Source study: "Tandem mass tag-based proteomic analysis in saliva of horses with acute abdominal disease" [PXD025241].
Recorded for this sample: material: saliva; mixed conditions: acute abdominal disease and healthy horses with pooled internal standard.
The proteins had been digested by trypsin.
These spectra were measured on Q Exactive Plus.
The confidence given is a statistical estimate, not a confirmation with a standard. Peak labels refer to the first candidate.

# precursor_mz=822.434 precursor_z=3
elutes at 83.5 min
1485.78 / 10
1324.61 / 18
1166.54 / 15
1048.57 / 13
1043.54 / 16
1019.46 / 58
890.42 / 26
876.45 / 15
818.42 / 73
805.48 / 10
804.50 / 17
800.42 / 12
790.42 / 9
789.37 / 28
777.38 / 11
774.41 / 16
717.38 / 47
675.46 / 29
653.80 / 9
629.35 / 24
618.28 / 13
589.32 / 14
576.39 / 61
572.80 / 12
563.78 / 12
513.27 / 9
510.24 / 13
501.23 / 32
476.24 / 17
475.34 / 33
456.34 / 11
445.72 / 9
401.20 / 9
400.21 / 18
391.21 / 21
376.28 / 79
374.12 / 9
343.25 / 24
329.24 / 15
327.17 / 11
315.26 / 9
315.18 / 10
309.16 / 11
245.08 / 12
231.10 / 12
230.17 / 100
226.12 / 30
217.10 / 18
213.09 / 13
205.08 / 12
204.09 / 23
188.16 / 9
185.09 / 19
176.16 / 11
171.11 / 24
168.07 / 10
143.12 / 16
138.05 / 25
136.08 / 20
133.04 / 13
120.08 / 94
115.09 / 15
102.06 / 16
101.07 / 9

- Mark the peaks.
  101.07 imm(Q); 102.06 imm(E); 230.17 whole tag; 309.16 internal QTP-H2O; 327.17 internal QTP; 374.12 internal DEE; 376.28 y1; 475.34 y2; 476.24 b2; 576.39 y3; 589.32 b3; 675.46 y4; 717.38 b4; 800.42 b5-H2O; 804.50 y5; 818.42 b5; 1043.54 b7; 1048.57 y7

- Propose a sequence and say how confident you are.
  [+229.1629]-MDLQTPQTTTADEEVTVK[+229.1629] (confidence 99%)

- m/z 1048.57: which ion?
  The peak at m/z 1048.57 is assigned to y7, which represents the last 7 residues (DEEVTVK), charge 1+.

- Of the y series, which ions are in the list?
  y1, y2, y3, y4, y5 and y7.